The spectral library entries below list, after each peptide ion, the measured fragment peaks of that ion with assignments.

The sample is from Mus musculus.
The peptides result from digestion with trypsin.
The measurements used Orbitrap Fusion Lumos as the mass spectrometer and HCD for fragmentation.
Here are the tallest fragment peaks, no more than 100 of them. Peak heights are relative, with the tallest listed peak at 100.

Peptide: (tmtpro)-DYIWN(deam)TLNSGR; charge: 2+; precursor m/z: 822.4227
[
112.087 : 1.89 <imm. R-NH3>
158.092 : 3.87 <y1-NH3>
159.091 : 1.82 <imm. W>
175.119 : 6.90 <y1>
178.260 : 8.36
187.145 : 1.01
202.082 : 1.19 <internal NS>
211.144 : 1.04
226.119 : 2.21
230.171 : 6.95
232.141 : 1.49 <y2>
255.145 : 5.85
272.172 : 4.03
297.192 : 1.77
302.146 : 1.93 <y3-NH3>
305.215 : 3.14 <intact tag>
319.173 : 2.79 <y3>
325.187 : 1.34
362.236 : 1.52
399.162 : 1.37
416.189 : 4.99 <y4-NH3>
418.219 : 1.59
420.242 : 15.06 <b1>
428.262 : 1.22
433.215 : 1.85 <y4>
546.300 : 3.20 <y5>
555.310 : 2.64 <a2>
579.326 : 1.23
583.306 : 13.71 <b2>
596.352 : 7.42
603.321 : 3.90
629.339 : 2.08 <y6-H2O>
630.324 : 2.77 <y6-NH3>
637.295 : 8.31
647.348 : 100.00 <y6>
647.413 : 1.07
668.394 : 4.47 <a3>
673.327 : 1.60
696.390 : 12.52 <b3>
709.435 : 2.19
716.369 : 4.09
727.339 : 1.31
736.364 : 5.33
744.365 : 2.83 <y7-H2O>
745.348 : 4.40 <y7-NH3>
762.375 : 19.65 <y7>
808.510 : 2.28
809.509 : 2.47
813.410 : 2.64 <precursor-H2O++>
835.431 : 6.33
854.476 : 2.35 <a4>
882.469 : 5.33 <b4>
900.481 : 1.16
907.579 : 2.83
931.428 : 1.87 <y8-NH3>
934.501 : 6.03
948.454 : 6.92 <y8>
997.496 : 13.87 <b5>
1006.643 : 8.71
1007.644 : 9.03
1047.584 : 3.14
1048.588 : 3.45
1061.540 : 4.54 <y9>
1080.532 : 1.55 <b6-H2O>
1098.542 : 2.56 <b6>
1122.670 : 2.30
1211.620 : 1.24 <b7>
1224.602 : 17.29 <y10>
1282.700 : 1.44
1414.670 : 1.25
1414.771 : 1.27
1468.727 : 1.55
1469.714 : 1.56 <b10>
1471.684 : 3.11
1482.794 : 4.07
1483.817 : 11.77
1484.786 : 5.62
1485.822 : 11.71
1486.794 : 11.68
1489.727 : 10.49
]
Confidence: 99%

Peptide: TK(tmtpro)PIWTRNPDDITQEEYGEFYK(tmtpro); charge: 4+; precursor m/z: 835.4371
[
101.071 : 4.07 <imm. Q>
102.055 : 7.35 <imm. E>
119.049 : 3.01
120.081 : 25.71 <imm. F>
136.076 : 48.90 <imm. Y>
159.092 : 3.00 <imm. W>
178.255 : 4.16
178.265 : 7.65
183.149 : 8.95 <internal PI-CO>
187.071 : 7.57 <internal GE>
194.648 : 2.46
195.076 : 3.32
211.144 : 4.44 <internal PI>
212.103 : 2.90 <internal NP>
213.086 : 3.50 <internal PD>
221.092 : 8.73 <internal YG>
230.114 : 11.69 <internal TQ>
230.170 : 14.64
231.113 : 3.27
240.097 : 2.65 <internal QE-H2O>
241.082 : 8.58 <internal EE-H2O>
249.123 : 3.41 <internal EF-CO>
258.108 : 7.62 <internal QE>
259.092 : 5.23 <internal EE>
265.119 : 3.37
275.102 : 5.05
277.118 : 3.07 <internal EF>
283.144 : 7.71
305.214 : 16.02 <intact tag>
307.696 : 2.87 <y2++>
334.140 : 3.63 <internal GEF>
342.130 : 3.03
350.136 : 7.09 <internal EYG>
359.157 : 5.10 <internal TQE>
369.139 : 3.41 <internal QEE-H2O>
370.124 : 2.56
387.151 : 4.86 <internal QEE>
388.288 : 11.91
450.318 : 4.17
451.320 : 100.00 <y1>
461.305 : 16.21
488.199 : 2.24 <internal TQEE>
490.333 : 2.85
506.362 : 3.01 <a2>
517.331 : 3.68 <b2-NH3>
533.356 : 3.58
534.357 : 63.33 <b2>
548.265 : 6.45
564.406 : 2.80
594.365 : 7.86 <b7++>
609.002 : 2.95
613.383 : 4.23
614.384 : 88.62 <y2>
646.325 : 4.63
651.389 : 12.05 <b8++>
694.343 : 2.82
700.707 : 6.60 <b15+++>
708.427 : 3.16
735.461 : 9.39
744.493 : 5.46 <b4>
757.427 : 16.04 <b10++>
760.447 : 2.56
761.453 : 41.43 <y3>
771.146 : 3.20
805.934 : 2.45 <b11-H2O++>
814.439 : 2.92
814.940 : 89.55 <b11++>
871.482 : 41.67 <b12++>
885.386 : 3.94
890.494 : 9.07 <y4>
899.995 : 9.06
908.010 : 2.45
913.000 : 17.21 <b13-H2O++>
922.006 : 26.83 <b13++>
930.518 : 4.10
947.516 : 26.90 <y5>
963.539 : 2.31
964.023 : 3.87
972.037 : 4.79
977.032 : 5.14 <b14-H2O++>
980.495 : 2.97
986.037 : 18.24 <b14++>
1036.562 : 4.39
1042.049 : 2.25 <b15-NH3++>
1050.557 : 20.95 <b15++>
1081.502 : 3.13
1095.522 : 8.44
1101.077 : 4.97
1106.572 : 5.28 <b16-NH3++>
1110.581 : 7.56 <y6>
1115.078 : 35.13 <b16++>
1132.539 : 3.81
1197.111 : 3.63
1208.611 : 4.36
1209.597 : 2.38
1225.118 : 2.36 <b18++>
1289.639 : 4.43 <b19++>
1470.735 : 3.14
1472.745 : 3.75
1696.810 : 2.57
]
Confidence: 99%

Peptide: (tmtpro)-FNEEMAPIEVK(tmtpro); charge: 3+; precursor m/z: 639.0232
[
102.055 : 13.96 <imm. E>
104.053 : 22.50 <imm. M>
106.160 : 1.20
116.071 : 1.49
120.081 : 1.82 <imm. F>
136.076 : 1.85
141.103 : 1.97 <internal AP-CO>
169.098 : 2.75 <internal AP>
175.090 : 1.56
175.119 : 1.71
178.256 : 6.56
178.266 : 3.94
183.113 : 4.10
183.149 : 59.91 <internal PI-CO>
199.181 : 3.06
201.124 : 1.80
210.025 : 1.88
211.144 : 29.83 <internal PI>
215.140 : 1.14 <internal IE-CO>
227.176 : 3.82
230.171 : 6.62
232.178 : 5.42
241.082 : 1.89 <internal EE-H2O>
243.134 : 5.46 <internal IE>
244.093 : 2.23 <internal NE>
259.093 : 2.24 <internal EE>
261.091 : 1.67 <internal EM>
275.699 : 1.39 <y2++>
282.182 : 1.40 <internal API>
305.215 : 7.97 <intact tag>
312.192 : 1.73
326.245 : 1.35
339.675 : 3.50
340.188 : 27.10 <internal PIE>
348.189 : 6.28
388.289 : 4.61
395.191 : 3.02
404.199 : 2.68
411.224 : 2.96 <internal APIE>
412.710 : 8.09
424.289 : 2.82 <a1>
434.293 : 1.14 <y1-NH3>
436.282 : 1.45 <y5-H2O++>
439.255 : 3.87 <internal PIEV>
445.288 : 11.18 <y5++>
450.319 : 2.42
451.321 : 71.48 <y1>
452.284 : 14.12 <b1>
454.264 : 1.27
469.308 : 1.27
478.231 : 2.66
480.806 : 1.74 <y6++>
492.289 : 1.18
508.355 : 6.22
534.973 : 2.41
538.332 : 1.19 <a2>
550.390 : 53.08 <y2>
566.327 : 15.03 <b2>
585.327 : 5.70
641.870 : 2.93
661.422 : 11.19 <y3-H2O>
667.376 : 3.66 <a3>
678.433 : 1.41
679.432 : 60.89 <y3>
680.502 : 1.13
687.360 : 1.57
688.362 : 2.75
689.361 : 3.11
695.370 : 32.40 <b3>
698.893 : 4.11
730.433 : 1.22
749.419 : 3.87
763.413 : 7.92
792.517 : 15.72 <y4>
796.418 : 9.01 <a4>
806.402 : 2.19 <b4-H2O>
807.396 : 2.48
823.414 : 2.72
824.413 : 100.00 <b4>
828.934 : 1.35
851.424 : 1.67
852.425 : 3.08
871.555 : 1.48 <y5-H2O>
889.570 : 31.81 <y5>
927.459 : 6.78 <a5>
937.441 : 1.14 <b5-H2O>
938.437 : 1.45
950.493 : 1.53
951.497 : 2.58
952.499 : 3.34
954.450 : 1.18
955.454 : 41.48 <b5>
960.608 : 2.32 <y6>
998.497 : 5.76 <a6>
1008.481 : 2.06 <b6-H2O>
1009.478 : 3.44
1010.470 : 1.31
1026.490 : 41.38 <b6>
1050.566 : 1.57
1051.567 : 2.37
]
Confidence: 99%